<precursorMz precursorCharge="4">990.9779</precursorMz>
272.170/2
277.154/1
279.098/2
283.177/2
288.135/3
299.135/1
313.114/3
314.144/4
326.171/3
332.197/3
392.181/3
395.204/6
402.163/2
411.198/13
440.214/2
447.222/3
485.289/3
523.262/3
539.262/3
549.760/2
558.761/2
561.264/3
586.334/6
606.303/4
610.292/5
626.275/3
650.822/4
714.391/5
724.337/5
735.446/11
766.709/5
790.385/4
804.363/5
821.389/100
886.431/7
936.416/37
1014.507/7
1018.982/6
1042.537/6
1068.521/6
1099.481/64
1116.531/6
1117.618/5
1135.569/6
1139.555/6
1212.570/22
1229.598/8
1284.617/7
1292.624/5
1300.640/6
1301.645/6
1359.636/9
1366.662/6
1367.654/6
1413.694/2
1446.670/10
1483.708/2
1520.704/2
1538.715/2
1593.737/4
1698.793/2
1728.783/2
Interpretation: FIADGGPEVETIALQNNRENQAFSFLYDPNSQGYR
Confidence: 0.99
Alternatives: -
PTMs: none | Formula: C175H258N48O58 | Mass error: +2.8 ppm | Intensity explained: 72% | Cleavages seen: 18 of 34 | Organism: Mus musculus | Neutral mass: 3959.882 Da
Labelled peaks: 395.20 y3 | 523.26 y4 | 610.29 y5 | 724.34 y6 | 821.39 y7 | 411.20 y7^2 | 936.42 y8 | 1099.48 y9 | 1212.57 y10 | 1359.64 y11 | 1446.67 y12 | 1593.74 y13 | 1366.66 y23^2 | 332.20 b3 | 447.22 b4 | 561.26 b6 | 886.43 b9 | 1116.53 b11 | 1229.60 b12 | 1300.64 b13 | 1301.65 b24^2 | 804.36 y7-NH3 | 1292.62 b24-H2O^2 | 277.15 int(LY) | 279.10 int(YD) | 299.14 int(PNS) | 314.14 int(NQA) | 326.17 int(PEV) | 392.18 int(LYD)

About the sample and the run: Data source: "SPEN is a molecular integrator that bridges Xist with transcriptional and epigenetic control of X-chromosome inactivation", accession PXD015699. Organism of origin: Mus musculus. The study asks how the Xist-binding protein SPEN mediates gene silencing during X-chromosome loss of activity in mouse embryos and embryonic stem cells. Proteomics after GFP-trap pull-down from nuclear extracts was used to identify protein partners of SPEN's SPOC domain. Conditions of this sample: material: nuclear extract; extract: GFP-trap immunoprecipitate. Enzymatic digestion was performed using trypsin. The peptide ions were fragmented by HCD; the mass spectrometer was Q Exactive HF-X.